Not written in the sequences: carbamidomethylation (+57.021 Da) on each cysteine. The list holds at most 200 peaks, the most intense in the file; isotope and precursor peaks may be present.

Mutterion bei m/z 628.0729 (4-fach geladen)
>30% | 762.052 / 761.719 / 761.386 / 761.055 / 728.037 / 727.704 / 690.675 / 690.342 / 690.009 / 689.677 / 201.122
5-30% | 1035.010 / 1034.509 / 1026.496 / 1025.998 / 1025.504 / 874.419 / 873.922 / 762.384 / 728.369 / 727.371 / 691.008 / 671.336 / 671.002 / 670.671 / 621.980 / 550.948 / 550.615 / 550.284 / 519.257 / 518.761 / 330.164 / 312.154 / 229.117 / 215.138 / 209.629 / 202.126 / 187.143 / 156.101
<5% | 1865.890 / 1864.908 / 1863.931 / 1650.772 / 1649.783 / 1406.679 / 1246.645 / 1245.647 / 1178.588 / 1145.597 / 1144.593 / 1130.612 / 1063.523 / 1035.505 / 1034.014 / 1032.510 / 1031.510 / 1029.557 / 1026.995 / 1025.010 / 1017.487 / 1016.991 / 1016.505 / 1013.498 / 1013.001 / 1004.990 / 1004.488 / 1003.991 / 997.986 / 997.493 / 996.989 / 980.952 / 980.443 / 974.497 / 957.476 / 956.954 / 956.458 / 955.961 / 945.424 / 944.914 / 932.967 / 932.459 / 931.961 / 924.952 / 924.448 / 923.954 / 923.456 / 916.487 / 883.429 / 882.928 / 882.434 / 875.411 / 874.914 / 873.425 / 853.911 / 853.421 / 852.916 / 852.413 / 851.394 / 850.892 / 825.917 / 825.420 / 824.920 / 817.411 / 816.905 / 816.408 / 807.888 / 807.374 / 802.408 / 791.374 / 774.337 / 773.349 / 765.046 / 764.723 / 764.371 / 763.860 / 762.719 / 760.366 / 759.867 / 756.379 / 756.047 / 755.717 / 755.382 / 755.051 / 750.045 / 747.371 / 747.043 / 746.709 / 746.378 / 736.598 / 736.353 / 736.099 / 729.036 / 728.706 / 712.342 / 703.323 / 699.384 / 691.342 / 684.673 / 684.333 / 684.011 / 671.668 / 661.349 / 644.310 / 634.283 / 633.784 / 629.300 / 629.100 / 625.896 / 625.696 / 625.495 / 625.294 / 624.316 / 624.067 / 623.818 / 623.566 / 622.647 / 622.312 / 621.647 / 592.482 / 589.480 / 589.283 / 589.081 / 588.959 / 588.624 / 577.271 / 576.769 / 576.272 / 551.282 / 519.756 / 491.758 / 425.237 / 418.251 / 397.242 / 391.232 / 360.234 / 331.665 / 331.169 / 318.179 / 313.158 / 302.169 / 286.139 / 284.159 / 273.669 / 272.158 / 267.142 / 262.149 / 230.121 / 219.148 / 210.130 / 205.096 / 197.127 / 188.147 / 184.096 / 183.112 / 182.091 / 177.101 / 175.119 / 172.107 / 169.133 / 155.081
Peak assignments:
175.119: y1
177.101: internal GF-CO
187.143: internal IT-CO
188.147: internal IT-CO isotope
197.127: internal IT-H2O
201.122: a2
202.126: a2 isotope
205.096: internal GF
209.629: y3++
210.130: y3++ isotope
215.138: internal IT
229.117: b2
230.121: b2 isotope
262.149: y2
267.142: y4++
272.158: internal TLG
302.169: a3
312.154: b3-H2O
313.158: b3-H2O isotope
318.179: internal LGF
330.164: b3
331.169: b3 isotope
418.251: y3
425.237: b4-H2O
518.761: y8++
550.284: y13+++
550.615: y13+++ isotope
550.948: y13+++ 2nd isotope
551.282: y13+++ 3rd isotope
576.272: y9++
576.769: y9++ isotope
577.271: y9++ 2nd isotope
588.624: y14+++
588.959: y14+++ isotope
621.647: y15+++
621.980: y15+++ isotope
622.312: y15+++ 2nd isotope
622.647: y15+++ 3rd isotope
623.566: parent-H2O++++
623.818: parent-NH3++++
624.067: parent-NH3++++ isotope
624.316: parent-NH3++++ 2nd isotope
633.784: y10++
634.283: y10++ isotope
644.310: y5-NH3
670.671: y16+++
671.002: y16+++ isotope
671.336: y16+++ 2nd isotope
671.668: y16+++ 3rd isotope
689.677: y17+++
690.009: y17+++ isotope
690.342: y17+++ 2nd isotope
690.675: y17+++ 3rd isotope
703.323: y11-NH3++
727.371: y18+++
727.704: y18+++ isotope
728.037: y18+++ 2nd isotope
728.369: y18+++ 3rd isotope
750.045: b19+++
759.867: y12-NH3++
760.366: y12-NH3++ isotope
761.055: y19+++
761.386: y19+++ isotope
761.719: y19+++ 2nd isotope
762.052: y19+++ 3rd isotope
773.349: y6-NH3
816.408: y13-NH3++
816.905: y13-NH3++ isotope
817.411: y13-NH3++ 2nd isotope
824.920: y13++
873.425: y14-H2O++
873.922: y14-NH3++
874.419: y14-NH3++ isotope
874.914: y14-NH3++ 2nd isotope
875.411: y14-NH3++ 3rd isotope
882.434: y14++
882.928: y14++ isotope
883.429: y14++ 2nd isotope
923.456: y15-NH3++
923.954: y15-NH3++ isotope
924.448: y15-NH3++ 2nd isotope
924.952: y15-NH3++ 3rd isotope
931.961: y15++
932.459: y15++ isotope
932.967: y15++ 2nd isotope
996.989: y16-NH3++
997.493: y16-NH3++ isotope
1025.010: y17-H2O++
1025.504: y17-NH3++
1025.998: y17-NH3++ isotope
1026.496: y17-NH3++ 2nd isotope
1026.995: y17-NH3++ 3rd isotope
1034.014: y17++
1034.509: y17++ isotope
1035.010: y17++ 2nd isotope
1035.505: y17++ 3rd isotope
Candidates, best first:
  DITLGFVDLLRDDFVEQDRSR, probability 99%
Modified residues: none
Theoretical neutral mass: 2508.2609 Da
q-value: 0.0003
Order not fixed by the main ion series: D1-I2, L9-R11, F14-Q17

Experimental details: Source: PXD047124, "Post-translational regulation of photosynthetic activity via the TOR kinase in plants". The sample analysed here came from Nicotiana benthamiana. Sample details: material: leaf; treatment: vehicle (DMSO). Digest: trypsin. MS2 spectra: HCD, acquired on Q Exactive.